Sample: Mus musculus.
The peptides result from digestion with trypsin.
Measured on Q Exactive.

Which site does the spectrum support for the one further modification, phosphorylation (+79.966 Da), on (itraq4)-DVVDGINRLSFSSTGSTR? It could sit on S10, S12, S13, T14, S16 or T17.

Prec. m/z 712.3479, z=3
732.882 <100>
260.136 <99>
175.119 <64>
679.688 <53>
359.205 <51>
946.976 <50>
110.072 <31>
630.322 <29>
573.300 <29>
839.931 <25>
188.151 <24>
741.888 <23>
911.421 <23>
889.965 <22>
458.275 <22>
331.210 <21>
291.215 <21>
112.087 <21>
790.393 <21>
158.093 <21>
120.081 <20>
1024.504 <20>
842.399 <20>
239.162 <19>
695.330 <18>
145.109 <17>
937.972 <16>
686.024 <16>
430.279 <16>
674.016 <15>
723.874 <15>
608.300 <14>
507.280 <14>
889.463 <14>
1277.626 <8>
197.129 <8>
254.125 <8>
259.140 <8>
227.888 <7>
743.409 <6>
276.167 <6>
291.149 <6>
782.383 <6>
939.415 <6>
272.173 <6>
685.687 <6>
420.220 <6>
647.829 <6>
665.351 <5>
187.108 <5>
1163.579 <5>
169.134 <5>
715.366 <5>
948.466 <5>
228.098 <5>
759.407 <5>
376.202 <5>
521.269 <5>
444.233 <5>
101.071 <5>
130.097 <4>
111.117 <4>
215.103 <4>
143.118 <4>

Site assignment: S10 ((itraq4)-DVVDGINRLS(ph)FSSTGSTR). On the basis of y7 at 695.330 and y8 at 842.399, the site that fits is S10, not S12. Ion evidence (y6 at 608.300, y7 at 695.330 and y8 at 842.399) fits S10, not S13. Compatible with y6 at 608.300, y7 at 695.330 and y8 at 842.399: S10. Not compatible: T14.

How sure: confident, 99%
Annotated peaks: 112.09: imm. R-NH3, 120.08: imm. F, 145.11: cleaved tag, 158.09: y1-NH3, 175.12: y1, 187.11: int VD-CO, 215.10: int VD, 259.14: y2-NH3, 260.14: b1, 276.17: y2, 331.21: a2, 359.21: b2, 420.22: y4, 430.28: a3, 458.28: b3, 507.28: b8++, 521.27: y5, 573.30: b4, 608.30: y6, 630.32: b5, 647.83: y12-H3PO4++, 679.69: precursor-H3PO4+++, 695.33: y7, 732.88: y14-H3PO4++, 743.41: b6, 790.39: y15-H3PO4++, 839.93: y16-H3PO4++, 842.40: y8, 889.46: y17-H3PO4++, 889.97: y17-H3PO4++ isotope, 911.42: y9-H3PO4, 1024.50: y10-H3PO4